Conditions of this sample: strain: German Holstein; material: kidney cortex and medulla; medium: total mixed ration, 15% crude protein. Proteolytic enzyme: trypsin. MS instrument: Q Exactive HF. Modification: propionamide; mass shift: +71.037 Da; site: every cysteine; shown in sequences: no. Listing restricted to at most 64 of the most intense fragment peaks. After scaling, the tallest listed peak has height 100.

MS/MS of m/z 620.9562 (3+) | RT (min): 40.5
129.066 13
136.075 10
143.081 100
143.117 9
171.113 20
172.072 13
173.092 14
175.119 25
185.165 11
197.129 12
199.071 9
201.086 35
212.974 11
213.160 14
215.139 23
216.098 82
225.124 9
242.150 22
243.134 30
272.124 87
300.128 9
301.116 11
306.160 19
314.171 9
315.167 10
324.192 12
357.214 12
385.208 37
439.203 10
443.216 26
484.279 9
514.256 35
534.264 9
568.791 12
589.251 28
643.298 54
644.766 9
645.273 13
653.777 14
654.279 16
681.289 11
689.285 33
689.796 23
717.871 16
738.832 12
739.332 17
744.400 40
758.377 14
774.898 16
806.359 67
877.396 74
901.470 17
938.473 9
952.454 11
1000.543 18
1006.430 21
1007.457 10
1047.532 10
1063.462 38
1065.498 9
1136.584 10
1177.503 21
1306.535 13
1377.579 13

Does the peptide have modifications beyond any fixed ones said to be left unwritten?
Nope.

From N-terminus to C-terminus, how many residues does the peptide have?
The peptide is 17 residues long.

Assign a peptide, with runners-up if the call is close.
AAELVAENGEAYEAHMR
Est. probability: 0.99

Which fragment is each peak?
136.075 → immonium Y
143.081 → b2
143.117 → internal VA-CO
171.113 → internal VA
172.072 → internal NG
173.092 → internal AE-CO
175.119 → y1
185.165 → internal LV-CO
201.086 → internal AE
213.160 → internal LV
215.139 → internal EL-CO
225.124 → internal EL-H2O
243.134 → internal EL
272.124 → b3
301.116 → internal ENG
306.160 → y2
314.171 → internal AEL
357.214 → a4
385.208 → b4
439.203 → y7++
443.216 → y3
484.279 → b5
514.256 → y4
589.251 → y10++
643.298 → y5
644.766 → y11-H2O++
645.273 → y11-NH3++
653.777 → y11++
654.279 → y11++ isotope
738.832 → y13++
739.332 → y13++ isotope
806.359 → y6
877.396 → y7
1006.430 → y8
1063.462 → y9
1177.503 → y10
1306.535 → y11
1377.579 → y12

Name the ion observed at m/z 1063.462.
m/z 1063.462 = y9; the last 9 residues (GEAYEAHMR), charge 1+.

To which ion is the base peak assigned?
It is b2 at m/z 143.081: the first 2 residues (AA), charge 1+.

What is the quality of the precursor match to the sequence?
m/z (calc) = 620.9563; error = -0.2 ppm.

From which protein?
Selenocysteine lyase (SCLY, A2VDS1), residues 301 to 317.